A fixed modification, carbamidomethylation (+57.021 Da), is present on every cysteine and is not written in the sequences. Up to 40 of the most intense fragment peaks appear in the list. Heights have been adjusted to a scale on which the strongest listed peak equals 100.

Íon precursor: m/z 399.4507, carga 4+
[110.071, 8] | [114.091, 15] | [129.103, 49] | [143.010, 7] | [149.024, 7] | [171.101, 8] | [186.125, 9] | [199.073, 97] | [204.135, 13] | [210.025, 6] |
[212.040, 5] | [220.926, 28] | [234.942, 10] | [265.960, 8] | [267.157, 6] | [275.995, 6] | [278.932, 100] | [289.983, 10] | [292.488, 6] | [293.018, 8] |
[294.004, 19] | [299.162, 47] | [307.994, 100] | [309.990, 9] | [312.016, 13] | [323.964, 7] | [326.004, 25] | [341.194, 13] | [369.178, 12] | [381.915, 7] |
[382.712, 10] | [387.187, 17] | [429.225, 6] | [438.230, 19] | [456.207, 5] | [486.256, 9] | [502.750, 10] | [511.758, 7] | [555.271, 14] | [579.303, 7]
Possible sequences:
1. [Acetyl]-SKEVSEEGKTHHGK (confidence 0.99)
PTMs: acetylation on the N-terminus | Elemental formula: C66H107N21O25 | Calculated monoisotopic mass: 1593.7747 Da | Precursor mass error: -0.6 ppm | Share of listed intensity explained: 27% | Bond coverage: 7 of 13 | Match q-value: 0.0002 | Protein: Aquaporin PIP2-7 (PIP2-7, P93004) | Organism: Arabidopsis thaliana | Measured neutral mass: 1593.774 Da
Fragment matches: {"immonium H": 110.071, "y_1-H2O": 129.103, "y_3^2": 171.101, "y_2-H2O": 186.125, "y_2": 204.135, "y_3": 341.194, "b_3-H2O": 369.178, "y_7^2": 382.712, "b_3": 387.187, "y_8-H2O^2": 438.230, "b_4": 486.256, "y_9-H2O^2": 502.750, "y_9^2": 511.758, "y_10^2": 555.271, "y_5": 579.303}

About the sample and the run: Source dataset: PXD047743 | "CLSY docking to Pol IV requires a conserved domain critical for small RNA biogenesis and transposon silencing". This sample is of Arabidopsis thaliana origin. Immunoprecipitation and mass spectrometry of Pol IV complexes from Arabidopsis flowers. NRPD1-3xFLAG variants (wild type, CYC to AAA, YPMF to AAAA) were expressed in nrpd1-3 mutants to test association with CLSY proteins. Non-transgenic wild type controls were used for CLSY IPs. Flower tissue immunoprecipitation, methanol/ammonium acetate precipitation, reduction, alkylation, trypsin digestion; Easy-nanoLC-1000 coupled to Q-Exactive Plus, data-dependent acquisition, 160 min gradient. Recorded for this sample: material: flowers, immunoprecipitated. Digested with trypsin.